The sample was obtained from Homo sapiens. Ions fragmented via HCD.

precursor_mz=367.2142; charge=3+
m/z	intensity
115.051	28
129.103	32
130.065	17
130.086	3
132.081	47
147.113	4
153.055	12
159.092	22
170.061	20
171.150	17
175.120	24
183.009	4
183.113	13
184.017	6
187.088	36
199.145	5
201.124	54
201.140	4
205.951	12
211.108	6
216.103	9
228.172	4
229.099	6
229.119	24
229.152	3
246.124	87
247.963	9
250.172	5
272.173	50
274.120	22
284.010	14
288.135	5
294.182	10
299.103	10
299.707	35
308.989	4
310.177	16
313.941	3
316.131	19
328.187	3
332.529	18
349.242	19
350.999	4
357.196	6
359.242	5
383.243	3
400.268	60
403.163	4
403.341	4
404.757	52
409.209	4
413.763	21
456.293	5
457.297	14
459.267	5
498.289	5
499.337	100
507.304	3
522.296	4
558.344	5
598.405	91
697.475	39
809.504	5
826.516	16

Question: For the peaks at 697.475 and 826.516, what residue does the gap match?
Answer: A residue mass of 129.043, that of glutamate (E), matches the observed gap of 129.041.

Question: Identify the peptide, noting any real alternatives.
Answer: SWEVVVKPR 99%

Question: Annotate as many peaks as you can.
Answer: 159.092 = imm W | 171.150 = VV-28 internal | 175.120 = y1 | 199.145 = VV internal | 201.124 = EV-28 internal | 211.108 = EV-18 internal | 228.172 = VK internal | 229.119 = EV internal | 246.124 = a2 | 250.172 = y4^2 | 272.173 = y2 | 274.120 = b2 | 288.135 = WE-28 internal | 299.707 = y5^2 | 310.177 = EVV-18 internal | 316.131 = WE internal | 328.187 = EVV internal | 349.242 = y6^2 | 383.243 = y3-17 | 400.268 = y3 | 403.163 = b3 | 404.757 = y7-18^2 | 413.763 = y7^2 | 498.289 = y8-17^2 | 499.337 = y4 | 598.405 = y5 | 697.475 = y6 | 826.516 = y7

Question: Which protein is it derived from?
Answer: Paraneoplastic antigen-like protein 5 (PNMA5, Q96PV4), residues 88 to 96.

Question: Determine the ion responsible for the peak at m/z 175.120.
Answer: m/z 175.120 corresponds to y1, i.e. the last residue (R), charge 1+.

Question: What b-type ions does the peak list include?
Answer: b2 and b3.

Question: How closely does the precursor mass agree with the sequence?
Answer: Referenced to the computed m/z of 367.2135, the error is +2.0 ppm.